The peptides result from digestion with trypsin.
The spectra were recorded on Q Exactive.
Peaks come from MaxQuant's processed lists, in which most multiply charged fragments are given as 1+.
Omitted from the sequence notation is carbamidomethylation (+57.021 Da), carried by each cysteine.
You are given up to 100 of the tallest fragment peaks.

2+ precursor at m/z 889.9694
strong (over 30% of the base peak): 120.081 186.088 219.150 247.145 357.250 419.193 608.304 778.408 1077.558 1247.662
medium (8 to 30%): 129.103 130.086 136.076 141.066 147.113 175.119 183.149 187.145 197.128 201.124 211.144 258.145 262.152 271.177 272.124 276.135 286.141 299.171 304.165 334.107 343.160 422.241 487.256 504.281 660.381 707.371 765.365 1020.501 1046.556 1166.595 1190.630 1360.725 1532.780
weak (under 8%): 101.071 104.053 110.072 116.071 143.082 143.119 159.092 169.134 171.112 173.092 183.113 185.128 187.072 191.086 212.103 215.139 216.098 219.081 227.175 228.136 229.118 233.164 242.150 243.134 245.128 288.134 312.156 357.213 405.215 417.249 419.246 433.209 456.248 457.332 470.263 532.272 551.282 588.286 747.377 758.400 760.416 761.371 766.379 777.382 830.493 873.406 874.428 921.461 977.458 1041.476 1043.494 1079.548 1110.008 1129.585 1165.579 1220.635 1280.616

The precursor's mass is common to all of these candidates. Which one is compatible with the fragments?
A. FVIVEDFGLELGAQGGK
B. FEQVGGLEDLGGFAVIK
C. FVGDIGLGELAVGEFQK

Choose C, FVGDIGLGELAVGEFQK. Matched b and y ions stand at 3 for A, 1 for B and 15 for C.

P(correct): 99%
Marked peaks: immonium Q at 101.071 | immonium F at 120.081 | y1-H2O at 129.103 | y1-NH3 at 130.086 | internal-IG-CO at 143.119 | y1 at 147.113 | internal-IG at 171.112 | internal-LA at 185.128 | internal-GE at 187.072 | internal-DI-CO at 201.124 | internal-EL-CO at 215.139 | a2 at 219.150 | internal-GLG at 228.136 | internal-DI at 229.118 | internal-EL at 243.134 | b2 at 247.145 | y2-NH3 at 258.145 | internal-VGD at 272.124 | internal-FQ at 276.135 | internal-GDI at 286.141 | b3 at 304.165 | internal-GDIG at 343.160 | y3-NH3 at 405.215 | b4 at 419.193 | y3 at 422.241 | internal-VGEF at 433.209 | a5 at 504.281 | b5 at 532.272 | y4 at 551.282 | y5 at 608.304 | y6 at 707.371 | y15-NH3^2+ at 758.400 | y7-NH3 at 761.371 | y7 at 778.408 | y10 at 1077.558 | y11 at 1190.630 | y12 at 1247.662 | y13 at 1360.725 | y15 at 1532.780